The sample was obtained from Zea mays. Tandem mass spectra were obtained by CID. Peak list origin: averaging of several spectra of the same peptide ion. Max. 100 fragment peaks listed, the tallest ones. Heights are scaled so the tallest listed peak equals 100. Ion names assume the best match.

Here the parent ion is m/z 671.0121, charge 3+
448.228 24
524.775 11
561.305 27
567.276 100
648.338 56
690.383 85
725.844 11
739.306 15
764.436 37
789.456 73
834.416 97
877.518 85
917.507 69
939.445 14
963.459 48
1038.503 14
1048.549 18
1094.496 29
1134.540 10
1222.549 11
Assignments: 448.228 y3 | 524.775 b10²⁺ | 561.305 y4 | 648.338 y5 | 690.383 b7 | 725.844 b13²⁺ | 789.456 b8 | 834.416 y6 | 917.507 b9 | 963.459 y7 | 1048.549 b10 | 1094.496 y8 | 1222.549 y9
Peptide call: AVHPITAVQMEWSLWSR
Estimated probability: 99%
Formula: C92H139N25O24S | Theoretical neutral mass: 2010.0146 Da | Explained intensity: 67% | Backbone bonds with an ion: 8 of 16 | Order taken from the database: A1-A7, W15-R17